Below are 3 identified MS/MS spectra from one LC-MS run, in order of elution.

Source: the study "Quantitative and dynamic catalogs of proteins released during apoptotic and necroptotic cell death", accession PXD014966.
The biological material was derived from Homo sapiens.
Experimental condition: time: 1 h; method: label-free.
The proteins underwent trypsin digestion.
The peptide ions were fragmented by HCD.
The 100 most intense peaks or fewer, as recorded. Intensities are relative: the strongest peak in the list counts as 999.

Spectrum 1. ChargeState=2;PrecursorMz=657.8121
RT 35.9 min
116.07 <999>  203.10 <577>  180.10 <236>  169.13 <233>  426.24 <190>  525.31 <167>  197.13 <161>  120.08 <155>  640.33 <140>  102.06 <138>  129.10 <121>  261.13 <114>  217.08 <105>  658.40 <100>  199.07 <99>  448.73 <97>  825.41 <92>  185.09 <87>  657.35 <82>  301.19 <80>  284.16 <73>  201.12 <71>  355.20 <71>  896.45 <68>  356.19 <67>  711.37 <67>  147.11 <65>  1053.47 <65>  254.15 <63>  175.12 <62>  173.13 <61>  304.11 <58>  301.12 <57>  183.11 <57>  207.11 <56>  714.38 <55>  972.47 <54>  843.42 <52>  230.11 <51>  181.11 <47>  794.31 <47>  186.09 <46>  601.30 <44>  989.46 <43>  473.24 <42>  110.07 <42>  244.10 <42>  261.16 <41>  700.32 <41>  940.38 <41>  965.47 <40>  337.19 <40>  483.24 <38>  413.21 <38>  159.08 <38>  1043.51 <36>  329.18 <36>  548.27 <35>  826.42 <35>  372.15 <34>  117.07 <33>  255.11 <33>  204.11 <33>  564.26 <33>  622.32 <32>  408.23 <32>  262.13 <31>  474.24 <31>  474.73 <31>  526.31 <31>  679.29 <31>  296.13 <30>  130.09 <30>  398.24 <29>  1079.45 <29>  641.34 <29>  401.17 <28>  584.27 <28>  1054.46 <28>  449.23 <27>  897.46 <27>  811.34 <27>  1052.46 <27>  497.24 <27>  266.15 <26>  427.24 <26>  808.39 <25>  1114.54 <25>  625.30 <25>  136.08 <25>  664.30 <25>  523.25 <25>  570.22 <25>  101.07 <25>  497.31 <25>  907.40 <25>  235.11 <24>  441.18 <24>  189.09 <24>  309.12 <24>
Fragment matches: imm. E (102.06), y1 (116.07), y1+i (117.07), int SA (159.08), a2 (169.13), y2-H2O (185.09), int AN (186.09), int SE-CO (189.09), b2 (197.13), int SE-H2O (199.07), y2 (203.10), y2+i (204.11), int SE (217.08), int SAA (230.11), b3-H2O (266.15), b3 (284.16), int DAN (301.12), int SES (304.11), int VSAA (329.18), b4-H2O (337.19), b4 (355.20), a5 (398.24), y4-H2O (401.17), b5-H2O (408.23), b5 (426.24), b5+i (427.24), a6 (497.31), b6 (525.31), b6+i (526.31), b7-H2O (622.32), b7 (640.33), b7+i (641.34), b8 (711.37), b9-NH3 (808.39), b9 (825.41), b10 (896.45), b10+i (897.46), b11-H2O (965.47)
Shortlist:
1) PVSAAVDANASESP 99%
Molecular formula: C54H87N15O23
Explained intensity: 57%
Backbone bonds with an ion: 11 of 13
Organism: Homo sapiens
Measured neutral mass: 1313.610 Da
Order not fixed by the main ion series: P1-V2, S11-E12

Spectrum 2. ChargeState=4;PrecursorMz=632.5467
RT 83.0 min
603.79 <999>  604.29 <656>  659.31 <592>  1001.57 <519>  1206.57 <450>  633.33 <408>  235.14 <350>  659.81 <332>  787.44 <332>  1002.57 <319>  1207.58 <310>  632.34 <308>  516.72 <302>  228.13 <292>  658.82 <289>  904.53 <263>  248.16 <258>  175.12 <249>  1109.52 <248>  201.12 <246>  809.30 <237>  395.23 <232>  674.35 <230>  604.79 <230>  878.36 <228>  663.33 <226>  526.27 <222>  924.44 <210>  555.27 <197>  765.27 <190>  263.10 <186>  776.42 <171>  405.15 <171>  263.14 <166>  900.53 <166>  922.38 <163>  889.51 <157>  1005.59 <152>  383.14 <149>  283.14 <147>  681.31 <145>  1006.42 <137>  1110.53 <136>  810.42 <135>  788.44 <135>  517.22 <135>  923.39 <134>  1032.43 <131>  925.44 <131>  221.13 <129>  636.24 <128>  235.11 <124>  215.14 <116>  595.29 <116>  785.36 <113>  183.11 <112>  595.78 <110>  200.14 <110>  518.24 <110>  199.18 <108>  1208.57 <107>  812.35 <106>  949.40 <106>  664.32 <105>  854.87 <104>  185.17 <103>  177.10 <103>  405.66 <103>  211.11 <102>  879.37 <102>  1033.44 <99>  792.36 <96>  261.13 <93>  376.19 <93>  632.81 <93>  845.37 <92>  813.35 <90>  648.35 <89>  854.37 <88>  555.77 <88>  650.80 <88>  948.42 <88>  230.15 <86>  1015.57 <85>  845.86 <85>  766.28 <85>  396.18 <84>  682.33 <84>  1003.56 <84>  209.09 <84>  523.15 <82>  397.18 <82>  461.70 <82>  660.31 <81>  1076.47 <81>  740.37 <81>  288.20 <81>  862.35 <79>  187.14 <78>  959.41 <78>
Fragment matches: a2 (200.14), b2-NH3 (211.11), b2 (228.13), y2-H2O (230.15), y2 (248.16), int QPG (283.14), y3 (395.23), int PGQN (397.18), y8-NH3(2+) (518.24), y4 (526.27), y9(2+) (555.27), y9(2+)+i (555.77), y10-NH3(2+) (595.29), y10(2+) (603.79), y10(2+)+i (604.29), y10(2+)+2i (604.79), y11-H2O(2+) (658.82), y11-NH3(2+) (659.31), y11-NH3(2+)+i (659.81), y11-NH3(2+)+2i (660.31), y5 (663.33), int PGQNFH (681.31), b7 (809.30), b8 (922.38), b8+i (923.39), y7 (924.44), y7+i (925.44), b10-H2O (1076.47), y9 (1109.52), y10 (1206.57), y10+i (1207.58), y10+2i (1208.57)
Shortlist:
1) LNATNIELATVQPGQNFHMFTK, carrying an iron(III) ion in place of three protons (+52.911 Da) at an undetermined site 90%
Organism: Homo sapiens
Measured neutral mass: 2526.158 Da

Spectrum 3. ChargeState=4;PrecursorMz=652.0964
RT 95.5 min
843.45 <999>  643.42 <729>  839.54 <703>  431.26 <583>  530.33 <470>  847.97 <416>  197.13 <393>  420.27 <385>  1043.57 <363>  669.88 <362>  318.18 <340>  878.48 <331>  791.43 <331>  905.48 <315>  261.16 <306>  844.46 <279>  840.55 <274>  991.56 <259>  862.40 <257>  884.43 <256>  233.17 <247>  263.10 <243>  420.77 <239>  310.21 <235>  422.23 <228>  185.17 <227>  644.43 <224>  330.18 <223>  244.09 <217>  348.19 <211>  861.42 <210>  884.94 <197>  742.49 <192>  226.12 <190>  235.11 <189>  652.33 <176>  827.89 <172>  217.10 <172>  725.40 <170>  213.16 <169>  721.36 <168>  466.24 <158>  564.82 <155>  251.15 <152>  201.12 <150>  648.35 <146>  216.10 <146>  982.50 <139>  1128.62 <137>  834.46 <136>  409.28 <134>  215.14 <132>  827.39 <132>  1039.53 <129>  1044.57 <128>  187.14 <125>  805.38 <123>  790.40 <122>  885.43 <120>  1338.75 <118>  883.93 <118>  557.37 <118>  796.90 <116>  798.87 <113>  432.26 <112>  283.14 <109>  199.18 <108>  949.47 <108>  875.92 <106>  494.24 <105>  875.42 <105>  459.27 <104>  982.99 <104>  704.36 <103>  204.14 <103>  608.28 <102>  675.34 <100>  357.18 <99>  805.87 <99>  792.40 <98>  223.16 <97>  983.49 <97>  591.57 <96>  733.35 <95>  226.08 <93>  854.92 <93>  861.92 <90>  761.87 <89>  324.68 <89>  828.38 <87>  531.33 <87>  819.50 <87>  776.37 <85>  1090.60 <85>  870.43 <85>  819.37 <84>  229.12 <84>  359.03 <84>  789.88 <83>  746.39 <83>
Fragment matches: a2 (216.10), b2-H2O (226.08), b2 (244.09), y2 (261.16), int IPV (310.21), y3 (318.18), b3 (357.18), int PVLV (409.28), y8(2+) (420.27), y8(2+)+i (420.77), y4 (431.26), y4+i (432.26), a4 (466.24), b4 (494.24), y5 (530.33), y5+i (531.33), b5 (608.28), y6 (643.42), b6 (721.36), y7 (742.49), b13(2+) (798.87), b14(2+) (827.39), b14(2+)+i (827.89), b7 (834.46), y8 (839.54), y8+i (840.55), b15-NH3(2+) (875.42), b15-NH3(2+)+i (875.92), b15(2+) (883.93)
Shortlist:
1) NELHNLLDKPQLQGIPVLVLGNK with an iron(III) ion in place of three protons (+52.911 Da); the site is not settled 90%
Measured neutral mass: 2604.356 Da